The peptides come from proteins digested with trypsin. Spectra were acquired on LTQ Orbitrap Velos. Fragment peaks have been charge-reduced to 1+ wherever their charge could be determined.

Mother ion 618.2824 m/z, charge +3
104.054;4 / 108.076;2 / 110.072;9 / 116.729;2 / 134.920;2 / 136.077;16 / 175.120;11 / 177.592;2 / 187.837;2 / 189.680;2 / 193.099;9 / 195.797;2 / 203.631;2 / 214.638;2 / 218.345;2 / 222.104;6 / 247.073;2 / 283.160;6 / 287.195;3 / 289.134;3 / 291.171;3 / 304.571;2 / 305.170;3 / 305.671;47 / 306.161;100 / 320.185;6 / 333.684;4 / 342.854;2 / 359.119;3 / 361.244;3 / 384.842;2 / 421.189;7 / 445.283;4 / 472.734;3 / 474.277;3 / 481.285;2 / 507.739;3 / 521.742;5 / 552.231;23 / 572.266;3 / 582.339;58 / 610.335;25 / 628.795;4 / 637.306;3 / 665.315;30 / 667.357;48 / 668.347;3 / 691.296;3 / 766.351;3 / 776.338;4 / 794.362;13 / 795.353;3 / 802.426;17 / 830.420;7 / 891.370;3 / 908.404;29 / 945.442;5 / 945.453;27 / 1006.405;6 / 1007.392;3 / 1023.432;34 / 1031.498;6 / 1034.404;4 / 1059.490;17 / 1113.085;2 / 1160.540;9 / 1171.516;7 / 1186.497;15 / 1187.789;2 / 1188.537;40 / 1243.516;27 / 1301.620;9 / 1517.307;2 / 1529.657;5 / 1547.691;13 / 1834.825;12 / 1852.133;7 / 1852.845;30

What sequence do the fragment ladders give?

The precursor has m/z 618.2824 and charge 3+, which gives a neutral mass of 1851.825 Da.

From the C-terminus, the y series, with water plus one proton (19.018) as its origin:
y1 175.120: +156.102 = R
y2 306.161: +131.041 = M
y3 421.189: +115.028 = D
y4 552.231: +131.042 = M
y5 665.315: +113.084 = L/I
y6 794.362: +129.047 = E
y7 908.404: +114.042 = N
y8 1023.432: +115.028 = D
y9 1186.497: +163.065 = Y
y10 1243.516: +57.019 = G
Subtract the last y ion from the whole peptide (MH+): 609.32 = residues not identified by this step

b series read N-terminus first; origin at a proton (1.007):
b1 287.195: +286.188 = G with the terminal +229.16
b3 610.335: +323.140 = perhaps H + W (order unknown)
b4 667.357: +57.022 = G
b5 830.420: +163.063 = Y
b6 945.442: +115.022 = D
b7 1059.490: +114.048 = N
b8 1188.537: +129.047 = E
b9 1301.620: +113.083 = L/I
b11 1547.691: +246.071 = perhaps D + M (order unknown)
Final b -> MH+ less water: 287.13 = perhaps C(+71.04) + L/I, or M + R, or T + W (order unknown)

These steps get as far as (tmt)-G[323.140 Da]GYDNELMDMR, leaving the gaps open. Mass does not tell L from I, so L stands for either.

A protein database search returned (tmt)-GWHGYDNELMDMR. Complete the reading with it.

323.140 Da is WH, whose residues add up to 323.138.
Its calculated mass is 1851.824 Da, and the precursor gives 1851.825.

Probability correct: 99%
Fragment annotation: 104.054 = imm. M; 110.072 = imm. H; 136.077 = imm. Y; 175.120 = y1; 287.195 = b1; 289.134 = y2-NH3; 305.671 = b3++; 306.161 = y2; 359.119 = internal-DNE; 421.189 = y3; 445.283 = a2; 552.231 = y4; 582.339 = a3; 610.335 = b3; 665.315 = y5; 667.357 = b4; 794.362 = y6; 802.426 = a5; 830.420 = b5; 891.370 = y7-NH3; 908.404 = y7; 945.442 = b6; 1006.405 = y8-NH3; 1023.432 = y8; 1031.498 = a7; 1059.490 = b7; 1160.540 = a8; 1171.516 = b8-NH3; 1186.497 = y9; 1188.537 = b8; 1243.516 = y10; 1301.620 = b9; 1547.691 = b11; 1852.845 = precursor